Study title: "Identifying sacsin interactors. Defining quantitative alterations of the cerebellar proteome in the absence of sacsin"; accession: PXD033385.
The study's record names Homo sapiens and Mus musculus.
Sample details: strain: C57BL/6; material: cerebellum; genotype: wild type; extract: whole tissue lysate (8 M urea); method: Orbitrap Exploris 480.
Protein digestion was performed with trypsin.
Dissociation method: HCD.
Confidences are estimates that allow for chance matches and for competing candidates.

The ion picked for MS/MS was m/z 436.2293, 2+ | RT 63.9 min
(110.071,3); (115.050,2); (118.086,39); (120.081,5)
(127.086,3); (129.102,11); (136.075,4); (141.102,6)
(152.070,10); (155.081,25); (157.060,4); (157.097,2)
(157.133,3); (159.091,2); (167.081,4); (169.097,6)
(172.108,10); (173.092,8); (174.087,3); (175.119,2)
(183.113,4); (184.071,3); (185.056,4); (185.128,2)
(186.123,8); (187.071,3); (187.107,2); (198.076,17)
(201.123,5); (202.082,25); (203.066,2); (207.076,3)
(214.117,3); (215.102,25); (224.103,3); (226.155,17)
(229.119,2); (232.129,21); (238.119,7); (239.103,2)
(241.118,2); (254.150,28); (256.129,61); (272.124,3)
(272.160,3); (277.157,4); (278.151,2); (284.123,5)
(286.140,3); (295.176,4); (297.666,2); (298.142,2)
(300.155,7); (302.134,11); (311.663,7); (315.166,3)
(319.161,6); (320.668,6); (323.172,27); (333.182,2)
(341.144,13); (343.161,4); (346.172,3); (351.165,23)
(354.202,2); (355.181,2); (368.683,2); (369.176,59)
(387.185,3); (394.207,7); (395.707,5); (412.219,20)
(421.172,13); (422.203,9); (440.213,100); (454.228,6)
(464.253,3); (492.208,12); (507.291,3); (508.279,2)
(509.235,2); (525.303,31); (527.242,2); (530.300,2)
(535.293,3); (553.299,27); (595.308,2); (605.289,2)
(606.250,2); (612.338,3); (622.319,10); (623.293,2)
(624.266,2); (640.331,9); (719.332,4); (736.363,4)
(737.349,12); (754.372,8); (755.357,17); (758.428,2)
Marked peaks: [(118.086, "y1"), (127.086, "a2"), (129.102, "int GV-28"), (155.081, "b2"), (157.097, "int GV"), (157.133, "int AL-28"), (174.087, "int SN-28"), (183.113, "int LS-18"), (184.071, "int SN-18"), (185.128, "int AL"), (187.071, "int DA"), (201.123, "int LS"), (202.082, "int SN"), (214.117, "y2-18"), (215.102, "y2-17"), (226.155, "a3"), (232.129, "y2"), (254.150, "b3"), (272.124, "int GVD"), (272.160, "int ALS"), (286.140, "int VDA"), (300.155, "int DAL"), (302.134, "y3-17"), (315.166, "int LSN"), (319.161, "y3"), (343.161, "int GVDA"), (351.165, "b4-18"), (369.176, "b4"), (387.185, "int DALS"), (412.219, "a5"), (422.203, "b5-18"), (440.213, "b5"), (525.303, "a6"), (553.299, "b6"), (612.338, "a7"), (622.319, "b7-18"), (640.331, "b7"), (736.363, "b8-18"), (737.349, "b8-17"), (754.372, "b8")]
Interpretation: PGVDALSNV
Est. probability: 0.99
Mods: none
Elemental formula: C37H62N10O14
Monoisotopic mass: 870.4447 Da
Precursor error: -0.7 ppm
Measured neutral mass: 870.444 Da
Termini: one end was not made by the enzyme